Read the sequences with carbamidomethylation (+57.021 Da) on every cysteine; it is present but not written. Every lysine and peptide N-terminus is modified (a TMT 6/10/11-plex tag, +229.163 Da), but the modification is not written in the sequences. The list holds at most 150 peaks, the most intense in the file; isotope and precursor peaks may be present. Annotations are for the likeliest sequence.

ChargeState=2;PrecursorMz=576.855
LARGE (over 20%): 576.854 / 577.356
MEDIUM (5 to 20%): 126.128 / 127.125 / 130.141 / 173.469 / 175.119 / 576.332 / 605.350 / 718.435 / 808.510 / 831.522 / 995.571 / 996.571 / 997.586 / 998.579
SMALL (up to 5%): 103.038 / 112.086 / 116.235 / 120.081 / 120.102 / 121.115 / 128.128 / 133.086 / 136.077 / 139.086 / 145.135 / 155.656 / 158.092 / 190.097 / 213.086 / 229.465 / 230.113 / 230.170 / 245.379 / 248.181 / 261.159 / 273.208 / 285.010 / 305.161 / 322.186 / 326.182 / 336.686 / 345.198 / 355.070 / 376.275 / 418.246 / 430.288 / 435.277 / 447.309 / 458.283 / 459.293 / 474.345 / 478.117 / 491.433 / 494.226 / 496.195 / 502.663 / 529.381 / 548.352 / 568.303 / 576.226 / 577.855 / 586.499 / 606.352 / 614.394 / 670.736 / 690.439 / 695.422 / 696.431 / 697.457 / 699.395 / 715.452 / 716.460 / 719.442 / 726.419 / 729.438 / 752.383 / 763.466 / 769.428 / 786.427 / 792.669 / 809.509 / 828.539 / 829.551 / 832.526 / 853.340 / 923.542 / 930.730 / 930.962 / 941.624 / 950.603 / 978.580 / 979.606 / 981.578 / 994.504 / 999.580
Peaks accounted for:
ion	m/z
y1 +R	175.119
y2 +F	322.186
y3 +I	435.277
y4 +L	548.352
y5 +F	695.422
y6 +I	808.510
b1 +D	345.198
b2 +I	458.283
b3 +F	605.350
b4 +L	718.435
b5 +I	831.522
b6 +F	978.580
y1-NH3	158.092
y2-NH3	305.161
y3-NH3	418.246
a2	430.288
a4	690.439
parent²⁺	576.854
internal-IF	261.159
immonium R-NH3	112.086
immonium F	120.081
cleaved tag	230.170
reporter ion	126.128
reporter ion	127.125
reporter ion	128.128
reporter ion	130.141
parent²⁺+i	577.356
parent²⁺+2i	577.855
b3+i	606.352
y5+i	696.431
b4+i	719.442
y6+i	809.509
b5+i	832.526
Putative peptide: DIFLIFR (99%)
Modified residues: only the fixed ones | Matched intensity: 71% | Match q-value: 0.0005 | Protein: Fungal lipase-type domain-containing protein (CHLRE_07g348550v5, A0A2K3DL43) | Protein positions: 797-803 | Organism: Chlamydomonas reinhardtii | Measured neutral mass: 1151.695 Da

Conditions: Sample origin: Chlamydomonas reinhardtii. The sample: material: extracellular vesicles from culture medium. Protein cleavage by trypsin. Fragmentation: HCD; instrument: Orbitrap Fusion.